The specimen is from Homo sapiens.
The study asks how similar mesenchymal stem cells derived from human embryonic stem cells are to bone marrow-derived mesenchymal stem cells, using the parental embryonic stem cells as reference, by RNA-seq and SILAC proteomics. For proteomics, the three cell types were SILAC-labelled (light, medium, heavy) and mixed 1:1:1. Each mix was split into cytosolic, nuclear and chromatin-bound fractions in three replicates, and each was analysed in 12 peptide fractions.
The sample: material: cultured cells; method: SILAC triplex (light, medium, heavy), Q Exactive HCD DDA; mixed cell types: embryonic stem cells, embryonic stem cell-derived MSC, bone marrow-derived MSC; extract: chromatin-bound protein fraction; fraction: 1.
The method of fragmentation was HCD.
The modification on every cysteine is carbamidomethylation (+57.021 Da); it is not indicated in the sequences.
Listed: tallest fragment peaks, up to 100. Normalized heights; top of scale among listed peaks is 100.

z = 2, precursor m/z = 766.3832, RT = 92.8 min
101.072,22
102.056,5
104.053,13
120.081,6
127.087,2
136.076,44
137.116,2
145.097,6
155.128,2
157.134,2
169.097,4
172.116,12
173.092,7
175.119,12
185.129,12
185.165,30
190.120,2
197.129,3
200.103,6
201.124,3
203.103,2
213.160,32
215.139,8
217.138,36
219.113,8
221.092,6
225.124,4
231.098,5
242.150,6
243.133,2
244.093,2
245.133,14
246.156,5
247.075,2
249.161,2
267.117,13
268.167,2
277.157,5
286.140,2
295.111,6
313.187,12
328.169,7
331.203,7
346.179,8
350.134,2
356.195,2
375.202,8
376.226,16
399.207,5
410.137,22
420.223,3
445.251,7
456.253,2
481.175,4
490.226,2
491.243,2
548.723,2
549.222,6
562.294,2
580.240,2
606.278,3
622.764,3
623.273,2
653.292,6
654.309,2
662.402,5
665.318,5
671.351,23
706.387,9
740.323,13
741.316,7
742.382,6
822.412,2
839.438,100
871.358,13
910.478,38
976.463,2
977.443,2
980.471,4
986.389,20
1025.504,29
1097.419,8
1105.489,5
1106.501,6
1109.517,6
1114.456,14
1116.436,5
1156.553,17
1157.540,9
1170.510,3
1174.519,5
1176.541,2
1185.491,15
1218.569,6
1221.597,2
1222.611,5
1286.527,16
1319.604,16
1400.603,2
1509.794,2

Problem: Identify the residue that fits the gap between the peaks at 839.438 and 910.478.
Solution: Spacing 71.040 -> alanine (A), residue mass 71.037.

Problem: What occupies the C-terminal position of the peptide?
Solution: Arginine, i.e. R.

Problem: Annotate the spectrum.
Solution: 175.119 y(1) +R, 331.203 y(3) +GV, 445.251 y(4) +N, 671.351 y(6) +PE, 742.382 y(7) +A, 839.438 y(8) +P, 420.223 y(8)²⁺, 910.478 y(9) +A, 1025.504 y(10) +D, 1156.553 y(11) +M, 1319.604 y(12) +Y, 213.160 b(2) +VI, 376.226 b(3) +Y, 822.412 y(8)-NH3, 185.165 a(2), 169.097 internal AP, 244.093 internal EN, 247.075 internal MD, 249.161 internal IY-CO, 267.117 internal YM-CO, 277.157 internal IY, 295.111 internal YM, 410.137 internal YMD, 481.175 internal YMDA, 102.056 immonium E, 104.053 immonium M, 136.076 immonium Y

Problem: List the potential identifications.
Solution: VIYMDAPAPENGVR, 99%

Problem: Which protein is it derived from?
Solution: Laminin subunit alpha-1 (LAMA1, P25391), residues 1269 to 1282.

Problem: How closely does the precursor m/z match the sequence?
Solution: The m/z should be 766.3823 in theory, so the error is +1.2 ppm.